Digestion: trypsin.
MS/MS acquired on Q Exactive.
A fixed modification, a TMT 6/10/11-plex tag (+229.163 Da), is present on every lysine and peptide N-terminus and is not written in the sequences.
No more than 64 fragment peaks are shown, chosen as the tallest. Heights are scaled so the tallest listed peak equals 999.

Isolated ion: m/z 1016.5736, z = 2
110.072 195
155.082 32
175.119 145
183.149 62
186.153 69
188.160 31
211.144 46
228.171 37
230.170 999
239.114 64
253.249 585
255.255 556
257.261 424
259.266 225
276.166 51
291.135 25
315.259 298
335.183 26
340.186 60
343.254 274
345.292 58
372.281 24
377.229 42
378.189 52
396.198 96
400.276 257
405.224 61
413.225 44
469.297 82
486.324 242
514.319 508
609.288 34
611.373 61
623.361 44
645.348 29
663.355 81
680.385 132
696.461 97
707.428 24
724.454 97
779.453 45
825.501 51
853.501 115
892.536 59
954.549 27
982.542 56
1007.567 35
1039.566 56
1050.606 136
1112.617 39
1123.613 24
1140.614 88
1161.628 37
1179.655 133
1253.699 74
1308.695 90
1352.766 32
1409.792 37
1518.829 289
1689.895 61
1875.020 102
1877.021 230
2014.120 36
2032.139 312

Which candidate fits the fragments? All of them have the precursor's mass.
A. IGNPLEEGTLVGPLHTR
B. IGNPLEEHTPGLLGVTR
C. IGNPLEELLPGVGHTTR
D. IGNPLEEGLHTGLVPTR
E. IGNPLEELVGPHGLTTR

A
Counting the matched b and y ions gives 24 for A, 14 for B, 14 for C, 16 for D and 14 for E.

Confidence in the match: near certain
Ions assigned:
175.119	y1
276.166	y2
413.225	y3
623.361	y5
680.385	y6
779.453	y7
892.536	y8
1050.606	y10
1179.655	y11
1308.695	y12
1518.829	y14
1689.895	y16
343.254	b1
400.276	b2
514.319	b3
611.373	b4
724.454	b5
853.501	b6
982.542	b7
1039.566	b8
1140.614	b9
1253.699	b10
1352.766	b11
1409.792	b12
396.198	y3-NH3
663.355	y6-NH3
1161.628	y11-H2O
707.428	b5-NH3
315.259	a1
372.281	a2
486.324	a3
696.461	a5
825.501	a6
954.549	a7
1112.617	a9
1007.567	prec-H2O++
2032.139	prec
155.082	internal GP
183.149	internal PL-CO
211.144	internal PL
239.114	internal HT
340.186	internal PLE
405.224	internal GPLH
110.072	imm(H)
230.170	intact tag